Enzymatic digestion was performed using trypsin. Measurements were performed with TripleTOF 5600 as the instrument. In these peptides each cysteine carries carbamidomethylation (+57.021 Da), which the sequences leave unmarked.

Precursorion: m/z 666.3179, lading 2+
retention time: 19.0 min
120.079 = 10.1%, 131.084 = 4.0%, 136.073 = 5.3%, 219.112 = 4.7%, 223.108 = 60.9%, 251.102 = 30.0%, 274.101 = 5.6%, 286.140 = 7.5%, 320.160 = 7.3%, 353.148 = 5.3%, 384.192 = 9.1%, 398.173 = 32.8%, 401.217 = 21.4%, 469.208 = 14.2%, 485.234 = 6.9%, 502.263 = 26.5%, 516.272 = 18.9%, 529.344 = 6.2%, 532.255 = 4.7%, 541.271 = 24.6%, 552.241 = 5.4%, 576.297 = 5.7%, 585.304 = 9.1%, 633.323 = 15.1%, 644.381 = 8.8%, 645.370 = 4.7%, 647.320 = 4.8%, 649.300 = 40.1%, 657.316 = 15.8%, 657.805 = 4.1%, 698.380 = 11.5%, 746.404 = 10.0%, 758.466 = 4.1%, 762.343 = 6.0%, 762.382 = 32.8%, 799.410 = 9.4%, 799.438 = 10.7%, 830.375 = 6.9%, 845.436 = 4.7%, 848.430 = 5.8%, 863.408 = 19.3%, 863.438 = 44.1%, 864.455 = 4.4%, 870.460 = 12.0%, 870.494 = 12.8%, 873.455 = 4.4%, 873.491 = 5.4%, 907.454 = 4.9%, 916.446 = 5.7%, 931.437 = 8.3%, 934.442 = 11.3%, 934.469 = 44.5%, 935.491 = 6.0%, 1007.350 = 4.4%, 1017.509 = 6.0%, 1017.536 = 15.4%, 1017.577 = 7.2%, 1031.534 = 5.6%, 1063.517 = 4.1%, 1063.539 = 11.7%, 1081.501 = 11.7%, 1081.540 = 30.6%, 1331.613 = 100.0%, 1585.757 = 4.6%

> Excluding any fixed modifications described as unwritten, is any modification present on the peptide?
Yes, record oxidation on M7.

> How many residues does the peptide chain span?
Residues: 11.

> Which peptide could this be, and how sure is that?
SYFATLM[+15.9949]TPER [99%]

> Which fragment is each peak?
120.08 imm. F | 136.07 imm. Y | 219.11 internal FA | 223.11 a2+ | 251.10 b2+ | 320.16 internal FAT | 384.19 y3-NH3+ | 398.17 b3+ | 401.22 y3+ | 469.21 b4+ | 485.23 y4-NH3+ | 502.26 y4+ | 541.27 y9++ | 552.24 b5-H2O+ | 585.30 y5-CH4SO+ | 649.30 y5+ | 657.32 p-H2O++ | 657.81 p-NH3++ | 698.38 y6-CH4SO+ | 762.38 y6+ | 799.44 y7-CH4SO+ | 830.38 b7+ | 845.44 y7-H2O+ | 863.44 y7+ | 864.46 y7+ isotope | 870.46 y8-CH4SO+ | 916.45 y8-H2O+ | 931.44 b8+ | 934.47 y8+ | 1017.54 y9-CH4SO+ | 1063.52 y9-H2O+ | 1081.54 y9+

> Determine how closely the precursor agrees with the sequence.
m/z calculated: 666.3186. Resulting error: -1.1 ppm.

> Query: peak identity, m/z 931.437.
m/z 931.437 is labelled b8+, which refers to the first 8 residues (SYFATLMT), charge 1+.